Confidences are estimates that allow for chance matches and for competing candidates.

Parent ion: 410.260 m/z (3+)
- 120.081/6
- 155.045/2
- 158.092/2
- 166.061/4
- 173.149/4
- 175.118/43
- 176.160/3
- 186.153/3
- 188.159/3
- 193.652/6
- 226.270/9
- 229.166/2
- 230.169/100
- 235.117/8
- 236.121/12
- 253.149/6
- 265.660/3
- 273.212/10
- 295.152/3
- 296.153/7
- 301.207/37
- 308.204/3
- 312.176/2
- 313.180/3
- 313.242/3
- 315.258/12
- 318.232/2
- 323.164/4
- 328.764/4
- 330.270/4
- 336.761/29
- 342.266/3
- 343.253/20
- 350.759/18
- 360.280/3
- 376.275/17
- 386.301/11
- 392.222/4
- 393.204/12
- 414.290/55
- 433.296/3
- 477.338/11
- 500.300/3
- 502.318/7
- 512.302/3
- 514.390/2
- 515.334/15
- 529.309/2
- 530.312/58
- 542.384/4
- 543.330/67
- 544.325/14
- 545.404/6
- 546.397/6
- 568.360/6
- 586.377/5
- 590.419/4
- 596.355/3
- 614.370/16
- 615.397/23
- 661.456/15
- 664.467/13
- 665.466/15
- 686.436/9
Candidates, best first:
1. [TMT6plex]-AIEALS[Dehydrated]GK[TMT6plex] (confidence 0.90)
Theoretical neutral mass: 1227.7593 Da
Source protein: Insulin-like growth factor 2 mRNA-binding protein 3 (IGF2BP3, O00425)
Protein positions: 53-60
Taxon: Homo sapiens
Precursor neutral mass: 1227.758 Da
Marked peaks:
- 120.081/6 = unassigned
- 155.045/2 = unassigned
- 158.092/2 = unassigned
- 166.061/4 = unassigned
- 173.149/4 = unassigned
- 175.118/43 = unassigned
- 176.160/3 = unassigned
- 186.153/3 = unassigned
- 188.159/3 = unassigned
- 193.652/6 = unassigned
- 226.270/9 = unassigned
- 229.166/2 = unassigned
- 230.169/100 = tag ion
- 235.117/8 = unassigned
- 236.121/12 = unassigned
- 253.149/6 = unassigned
- 265.660/3 = unassigned
- 273.212/10 = a1
- 295.152/3 = unassigned
- 296.153/7 = unassigned
- 301.207/37 = b1
- 308.204/3 = y4²⁺
- 312.176/2 = unassigned
- 313.180/3 = unassigned
- 313.242/3 = unassigned
- 315.258/12 = unassigned
- 318.232/2 = unassigned
- 323.164/4 = unassigned
- 328.764/4 = unassigned
- 330.270/4 = unassigned
- 336.761/29 = unassigned
- 342.266/3 = unassigned
- 343.253/20 = unassigned
- 350.759/18 = unassigned
- 360.280/3 = unassigned
- 376.275/17 = y1
- 386.301/11 = unassigned
- 392.222/4 = unassigned
- 393.204/12 = unassigned
- 414.290/55 = b2
- 433.296/3 = y2
- 477.338/11 = unassigned
- 500.300/3 = unassigned
- 502.318/7 = y3
- 512.302/3 = unassigned
- 514.390/2 = unassigned
- 515.334/15 = a3
- 529.309/2 = unassigned
- 530.312/58 = unassigned
- 542.384/4 = unassigned
- 543.330/67 = b3
- 544.325/14 = unassigned
- 545.404/6 = unassigned
- 546.397/6 = unassigned
- 568.360/6 = unassigned
- 586.377/5 = a4
- 590.419/4 = unassigned
- 596.355/3 = b4-H2O
- 614.370/16 = b4
- 615.397/23 = y4
- 661.456/15 = unassigned
- 664.467/13 = unassigned
- 665.466/15 = unassigned
- 686.436/9 = y5

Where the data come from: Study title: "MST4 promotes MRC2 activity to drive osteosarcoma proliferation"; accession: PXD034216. The sample comes from Homo sapiens. Protease for the digest: trypsin. Instrument = Orbitrap Fusion; fragmentation = HCD.